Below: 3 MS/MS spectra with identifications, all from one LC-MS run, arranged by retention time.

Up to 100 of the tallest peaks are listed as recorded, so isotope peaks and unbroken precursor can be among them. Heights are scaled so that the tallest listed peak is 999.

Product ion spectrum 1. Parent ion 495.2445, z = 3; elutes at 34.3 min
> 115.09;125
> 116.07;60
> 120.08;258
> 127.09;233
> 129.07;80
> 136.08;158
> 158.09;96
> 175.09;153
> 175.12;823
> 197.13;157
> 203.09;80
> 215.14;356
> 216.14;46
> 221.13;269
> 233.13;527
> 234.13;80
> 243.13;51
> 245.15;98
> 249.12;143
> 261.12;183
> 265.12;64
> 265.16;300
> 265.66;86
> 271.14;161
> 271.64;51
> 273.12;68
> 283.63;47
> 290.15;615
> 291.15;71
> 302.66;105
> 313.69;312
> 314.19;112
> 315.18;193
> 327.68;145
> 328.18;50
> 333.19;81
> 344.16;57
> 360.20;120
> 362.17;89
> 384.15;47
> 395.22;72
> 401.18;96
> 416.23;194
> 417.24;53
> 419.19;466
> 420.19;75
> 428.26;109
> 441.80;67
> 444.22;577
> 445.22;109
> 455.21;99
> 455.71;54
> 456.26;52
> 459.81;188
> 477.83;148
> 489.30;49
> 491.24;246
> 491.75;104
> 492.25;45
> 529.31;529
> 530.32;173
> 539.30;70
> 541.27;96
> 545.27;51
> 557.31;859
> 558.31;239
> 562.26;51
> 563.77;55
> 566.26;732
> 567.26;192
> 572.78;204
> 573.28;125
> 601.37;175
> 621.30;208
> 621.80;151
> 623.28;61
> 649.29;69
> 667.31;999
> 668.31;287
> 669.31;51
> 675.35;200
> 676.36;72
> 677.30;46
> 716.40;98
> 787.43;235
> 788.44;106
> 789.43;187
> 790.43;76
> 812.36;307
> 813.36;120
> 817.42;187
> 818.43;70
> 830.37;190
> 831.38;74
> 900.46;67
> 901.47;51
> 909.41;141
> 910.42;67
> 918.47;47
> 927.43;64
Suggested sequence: TGREIPYTFEDR, 99%
Peak labels:
imm(F): 120.08
imm(Y): 136.08
b3++: 158.09
y1: 175.12
int EI-CO: 215.14
int EI-CO M+1: 216.14
int TF-CO: 221.13
int PY-CO: 233.13
int PY-CO M+1: 234.13
int EI: 243.13
int TF: 249.12
int PY: 261.12
int YT: 265.12
y2-NH3: 273.12
y4++: 283.63
y2: 290.15
y2 M+1: 291.15
b3: 315.18
b6++: 327.68
b6++ M+1: 328.18
int PYT-H2O: 344.16
int PYT: 362.17
y3-H2O: 401.18
a4: 416.23
y3: 419.19
y3 M+1: 420.19
b4: 444.22
b4 M+1: 445.22
y7-H2O++: 455.21
y7-H2O++ M+1: 455.71
int GREI: 456.26
a5: 529.31
a5 M+1: 530.32
b5-H2O: 539.30
b5: 557.31
b5 M+1: 558.31
y4: 566.26
y4 M+1: 567.26
y5-H2O: 649.29
y5: 667.31
y5 M+1: 668.31
y5 M+2: 669.31
a7: 789.43
a7 M+1: 790.43
y6-H2O: 812.36
y6-H2O M+1: 813.36
b7: 817.42
b7 M+1: 818.43
y6: 830.37
y6 M+1: 831.38
b8-H2O: 900.46
b8-H2O M+1: 901.47
y7-H2O: 909.41
y7-H2O M+1: 910.42
b8: 918.47
y7: 927.43

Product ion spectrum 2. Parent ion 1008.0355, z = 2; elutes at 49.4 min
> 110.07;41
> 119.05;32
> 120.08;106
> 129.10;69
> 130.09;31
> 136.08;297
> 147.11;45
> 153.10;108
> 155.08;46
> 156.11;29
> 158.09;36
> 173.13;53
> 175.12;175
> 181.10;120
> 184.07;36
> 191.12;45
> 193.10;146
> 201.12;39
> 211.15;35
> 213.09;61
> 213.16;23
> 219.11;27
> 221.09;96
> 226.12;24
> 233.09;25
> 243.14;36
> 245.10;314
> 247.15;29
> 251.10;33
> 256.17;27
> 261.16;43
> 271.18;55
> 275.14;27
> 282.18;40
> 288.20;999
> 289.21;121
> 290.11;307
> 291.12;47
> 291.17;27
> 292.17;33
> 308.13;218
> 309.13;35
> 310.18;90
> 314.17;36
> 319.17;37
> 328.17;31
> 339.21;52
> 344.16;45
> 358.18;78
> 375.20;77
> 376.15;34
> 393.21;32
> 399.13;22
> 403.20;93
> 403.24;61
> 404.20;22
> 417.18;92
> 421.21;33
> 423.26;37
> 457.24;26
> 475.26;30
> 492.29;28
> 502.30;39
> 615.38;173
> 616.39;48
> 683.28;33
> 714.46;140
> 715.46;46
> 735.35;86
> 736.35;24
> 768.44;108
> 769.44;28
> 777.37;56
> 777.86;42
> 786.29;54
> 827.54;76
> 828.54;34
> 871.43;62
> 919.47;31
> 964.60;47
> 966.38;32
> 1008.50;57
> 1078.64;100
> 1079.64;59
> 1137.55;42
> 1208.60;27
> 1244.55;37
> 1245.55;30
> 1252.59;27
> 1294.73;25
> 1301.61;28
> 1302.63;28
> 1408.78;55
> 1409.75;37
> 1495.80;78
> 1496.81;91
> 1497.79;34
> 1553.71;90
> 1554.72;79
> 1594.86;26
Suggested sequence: GYSLVSGGTDNHLVLVDLR, 99%
Peak labels:
imm(H): 110.07
imm(Y): 136.08
y1-NH3: 158.09
int SL-CO: 173.13
y1: 175.12
a2: 193.10
int SL: 201.12
int LV: 213.16
b2: 221.09
int YS-H2O: 233.09
int YS: 251.10
y2-NH3: 271.18
y2: 288.20
y2 M+1: 289.21
b3-H2O: 290.11
b3-H2O M+1: 291.12
b3: 308.13
b3 M+1: 309.13
a4: 393.21
b4-H2O: 403.20
y3: 403.24
b4-H2O M+1: 404.20
b4: 421.21
y4: 502.30
y5: 615.38
y5 M+1: 616.39
y6: 714.46
y6 M+1: 715.46
y7: 827.54
y7 M+1: 828.54
y8: 964.60
y9: 1078.64
y9 M+1: 1079.64
y11: 1294.73
b13: 1301.61
y13: 1408.78
y14: 1495.80
y14 M+1: 1496.81
y15: 1594.86

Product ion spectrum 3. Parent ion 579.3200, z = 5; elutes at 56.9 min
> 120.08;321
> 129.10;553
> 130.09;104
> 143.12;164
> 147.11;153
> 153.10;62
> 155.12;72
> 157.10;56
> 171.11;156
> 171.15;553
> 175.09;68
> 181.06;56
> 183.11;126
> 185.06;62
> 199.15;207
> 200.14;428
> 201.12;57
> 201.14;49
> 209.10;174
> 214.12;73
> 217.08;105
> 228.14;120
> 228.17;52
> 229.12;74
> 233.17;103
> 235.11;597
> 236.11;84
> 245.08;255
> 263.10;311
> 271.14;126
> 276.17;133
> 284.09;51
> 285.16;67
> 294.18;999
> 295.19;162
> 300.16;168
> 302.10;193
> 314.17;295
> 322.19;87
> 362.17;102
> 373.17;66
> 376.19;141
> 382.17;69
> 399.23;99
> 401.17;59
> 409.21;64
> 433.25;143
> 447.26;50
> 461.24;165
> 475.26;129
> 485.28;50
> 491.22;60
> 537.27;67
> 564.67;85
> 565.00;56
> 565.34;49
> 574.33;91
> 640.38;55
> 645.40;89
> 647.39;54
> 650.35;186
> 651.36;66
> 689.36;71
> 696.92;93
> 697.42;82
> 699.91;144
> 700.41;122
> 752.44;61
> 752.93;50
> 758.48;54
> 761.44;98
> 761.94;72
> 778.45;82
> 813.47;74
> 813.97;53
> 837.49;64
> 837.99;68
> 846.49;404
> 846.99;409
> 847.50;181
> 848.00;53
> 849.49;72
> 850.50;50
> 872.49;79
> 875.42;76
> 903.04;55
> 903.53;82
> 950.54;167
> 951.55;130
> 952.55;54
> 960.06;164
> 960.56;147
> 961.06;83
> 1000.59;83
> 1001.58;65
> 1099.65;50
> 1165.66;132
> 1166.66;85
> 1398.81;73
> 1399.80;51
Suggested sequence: VVDFIDEGVNIGLEVKSKTAKLQDFK, 99%
Peak labels:
imm(F): 120.08
y1-H2O: 129.10
y1-NH3: 130.09
int IG-CO: 143.12
y1: 147.11
int GV: 157.10
int IG: 171.11
a2: 171.15
b2: 199.15
int AK: 200.14
int ID-CO: 201.12
int AK M+1: 201.14
int VN: 214.12
int DE-CO: 217.08
int NI: 228.14
int VK: 228.17
int ID: 229.12
int DF-CO: 235.11
int DF-CO M+1: 236.11
int DE: 245.08
int DF: 263.10
int GVN: 271.14
y2-H2O: 276.17
int DEG-H2O: 284.09
int NIG: 285.16
y2: 294.18
y2 M+1: 295.19
int GLE: 300.16
int DEG: 302.10
b3: 314.17
int VDF: 362.17
int DFI: 376.19
int GLEV: 399.23
int DEGV: 401.17
y3: 409.21
a4: 433.25
b4: 461.24
int VDFI: 475.26
int KLQD: 485.28
int DFID: 491.22
y4: 537.27
y15+++: 564.67
y15+++ M+1: 565.00
y15+++ M+2: 565.34
b5: 574.33
y17+++: 640.38
y11++: 647.39
y5: 650.35
y5 M+1: 651.36
b6: 689.36
y12++: 696.92
y12++ M+1: 697.42
y13-H2O++: 752.44
y13-H2O++ M+1: 752.93
y13++: 761.44
y13++ M+1: 761.94
y6: 778.45
y15-H2O++: 837.49
y15-H2O++ M+1: 837.99
y15++: 846.49
y15++ M+1: 846.99
y15++ M+2: 847.50
y15++ M+3: 848.00
y7: 849.49
b8: 875.42
y16++: 903.04
y8: 950.54
y8 M+1: 951.55
y8 M+2: 952.55
y17++: 960.06
y17++ M+1: 960.56
y17++ M+2: 961.06
y18-H2O++: 1000.59
y10: 1165.66
y10 M+1: 1166.66

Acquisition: The analysed material came from Homo sapiens. Digest: trypsin. Ion dissociation was performed by HCD.